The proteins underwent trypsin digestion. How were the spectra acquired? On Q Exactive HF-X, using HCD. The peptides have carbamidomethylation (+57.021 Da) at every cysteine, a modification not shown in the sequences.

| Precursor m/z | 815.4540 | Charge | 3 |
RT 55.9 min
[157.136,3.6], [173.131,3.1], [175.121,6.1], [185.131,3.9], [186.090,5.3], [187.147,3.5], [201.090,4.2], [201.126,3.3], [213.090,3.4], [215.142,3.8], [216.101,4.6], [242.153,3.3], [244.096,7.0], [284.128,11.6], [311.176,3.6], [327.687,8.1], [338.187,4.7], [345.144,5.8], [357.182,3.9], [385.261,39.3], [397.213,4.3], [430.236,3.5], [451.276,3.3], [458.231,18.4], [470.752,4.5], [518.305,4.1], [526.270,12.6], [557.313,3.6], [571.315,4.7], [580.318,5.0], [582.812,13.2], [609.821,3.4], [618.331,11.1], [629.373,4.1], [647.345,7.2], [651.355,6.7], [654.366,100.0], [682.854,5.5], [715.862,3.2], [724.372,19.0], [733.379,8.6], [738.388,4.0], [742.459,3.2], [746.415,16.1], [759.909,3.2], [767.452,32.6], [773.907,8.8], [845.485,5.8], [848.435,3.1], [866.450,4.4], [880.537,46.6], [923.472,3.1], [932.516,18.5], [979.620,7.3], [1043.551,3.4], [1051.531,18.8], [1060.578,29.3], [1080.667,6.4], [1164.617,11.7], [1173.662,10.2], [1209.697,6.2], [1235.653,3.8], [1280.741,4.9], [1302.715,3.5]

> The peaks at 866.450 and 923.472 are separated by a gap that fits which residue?
The gap is 57.022, which matches glycine (G), residue mass 57.021.

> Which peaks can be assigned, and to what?
157.136 -> int. IA-CO; 173.131 -> a2; 175.121 -> y1; 185.131 -> int. IA; 186.090 -> int. QG; 201.090 -> int. EA; 201.126 -> b2; 213.090 -> int. DP; 216.101 -> int. SQ; 242.153 -> int. QI; 327.687 -> y6++; 338.187 -> b3; 385.261 -> y3; 451.276 -> b4; 526.270 -> b10++; 557.313 -> y5; 580.318 -> b5; 582.812 -> b11++; 609.821 -> b12-NH3++; 618.331 -> b12++; 651.355 -> b6; 654.366 -> y6; 682.854 -> b13++; 724.372 -> b14-H2O++; 733.379 -> b14++; 738.388 -> b7; 767.452 -> y7; 773.907 -> b15-H2O++; 848.435 -> b8-H2O; 866.450 -> b8; 880.537 -> y8; 923.472 -> b9; 1051.531 -> b10; 1164.617 -> b11; 1209.697 -> y11; 1235.653 -> b12; 1280.741 -> y12

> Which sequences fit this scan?
SIHIEASQGQIAETVLLPGDPLR
Confidence: 99%
Likely co-fragmented peptide: ITNEIQSVVETELR, 2+, precursor 815.95. Ions: 215.142 -> b2; 458.231 -> b4; 571.315 -> b5; 647.345 -> y5; 746.415 -> y6; 845.485 -> y7; 932.516 -> y8; 1060.578 -> y9; 1173.662 -> y10; 1302.715 -> y11